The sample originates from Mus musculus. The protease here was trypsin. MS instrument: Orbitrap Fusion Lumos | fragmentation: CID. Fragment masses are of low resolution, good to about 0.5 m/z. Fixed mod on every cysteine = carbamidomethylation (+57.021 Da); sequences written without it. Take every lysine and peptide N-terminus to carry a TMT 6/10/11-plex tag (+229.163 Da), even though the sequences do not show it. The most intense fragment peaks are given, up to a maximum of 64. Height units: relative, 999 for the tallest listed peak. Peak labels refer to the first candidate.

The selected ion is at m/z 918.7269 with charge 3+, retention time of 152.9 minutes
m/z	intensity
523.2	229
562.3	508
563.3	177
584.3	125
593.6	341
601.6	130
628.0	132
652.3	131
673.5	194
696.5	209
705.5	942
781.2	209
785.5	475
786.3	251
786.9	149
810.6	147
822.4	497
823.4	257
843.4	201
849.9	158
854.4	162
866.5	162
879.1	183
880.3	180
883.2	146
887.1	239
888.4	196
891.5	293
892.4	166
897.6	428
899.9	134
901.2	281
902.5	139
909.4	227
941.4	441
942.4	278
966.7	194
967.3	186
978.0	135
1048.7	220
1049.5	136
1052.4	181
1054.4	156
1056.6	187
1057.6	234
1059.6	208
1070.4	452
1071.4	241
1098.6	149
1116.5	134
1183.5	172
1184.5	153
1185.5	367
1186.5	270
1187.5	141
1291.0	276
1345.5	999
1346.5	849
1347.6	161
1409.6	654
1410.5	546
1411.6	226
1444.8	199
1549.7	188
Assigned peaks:
m/z 523.2: y4
m/z 652.3: y5
m/z 781.2: y6
m/z 941.4: y7
m/z 1070.4: y8
m/z 1183.5: y9
m/z 1409.6: y11
m/z 705.5: y11(2+)
m/z 785.5: y12(2+)
m/z 849.9: y13(2+)
m/z 967.3: y15(2+)
m/z 1048.7: y16(2+)
m/z 562.3: b3
m/z 822.4: b5
m/z 909.4: b6
m/z 1056.6: b7
m/z 1185.5: b8
m/z 1345.5: b9
m/z 1116.5: b16(2+)
m/z 1291.0: b19(2+)
m/z 696.5: y11-H2O(2+)
m/z 1052.4: b15(2+) or y8-H2O
m/z 563.3: b3 iso1
m/z 823.4: b5 iso1
m/z 942.4: y7 iso1
m/z 1071.4: y8 iso1
m/z 1184.5: y9 iso1
m/z 1186.5: b8 iso1
m/z 1346.5: b9 iso1
m/z 1410.5: y11 iso1
Call: FANPYSM[+15.9949]ECPELECEEGW[+3.9949]TR
Confidence in the match: probable
Formula: C114[13C]4H173N28[15N]O41S3
Mass error: -0.8 ppm
Matched intensity: 62%
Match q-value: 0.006
Measured neutral mass: 2753.159 Da
Residues whose order the peaks leave open: F1-N3, P10-E11, G17-T19